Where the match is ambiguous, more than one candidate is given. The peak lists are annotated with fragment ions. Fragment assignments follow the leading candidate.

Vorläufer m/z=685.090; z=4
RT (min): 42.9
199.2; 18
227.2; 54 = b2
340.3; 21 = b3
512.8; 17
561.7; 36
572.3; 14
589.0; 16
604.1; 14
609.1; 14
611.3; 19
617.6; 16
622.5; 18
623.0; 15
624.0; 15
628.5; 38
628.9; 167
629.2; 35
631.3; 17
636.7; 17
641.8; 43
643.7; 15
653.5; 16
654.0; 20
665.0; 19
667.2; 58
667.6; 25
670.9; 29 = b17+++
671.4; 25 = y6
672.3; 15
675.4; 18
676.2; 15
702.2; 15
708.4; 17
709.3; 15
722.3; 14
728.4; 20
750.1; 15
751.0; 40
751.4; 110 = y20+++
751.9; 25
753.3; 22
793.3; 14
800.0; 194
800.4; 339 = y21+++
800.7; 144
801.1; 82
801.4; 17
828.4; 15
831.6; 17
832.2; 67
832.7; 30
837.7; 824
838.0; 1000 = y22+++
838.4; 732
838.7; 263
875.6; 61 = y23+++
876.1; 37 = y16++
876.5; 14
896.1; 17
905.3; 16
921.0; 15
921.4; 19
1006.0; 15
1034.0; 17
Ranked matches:
- IIIFEQENFQGHSHELSGPCPNLK, probability 99%
Modifications: none; Elemental formula: C122H185N33O37S; Calculated monoisotopic mass: 2736.3330 Da; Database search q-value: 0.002; Order taken from the database: E5-N8, F9-S17, P19-K24

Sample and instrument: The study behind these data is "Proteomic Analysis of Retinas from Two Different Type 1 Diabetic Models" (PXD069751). The material is from Mus musculus. The sample: material: retina. Proteolysis: trypsin. Spectra were acquired by CID fragmentation; the instrument was Orbitrap Eclipse. Fragment tolerance: 0.5 m/z.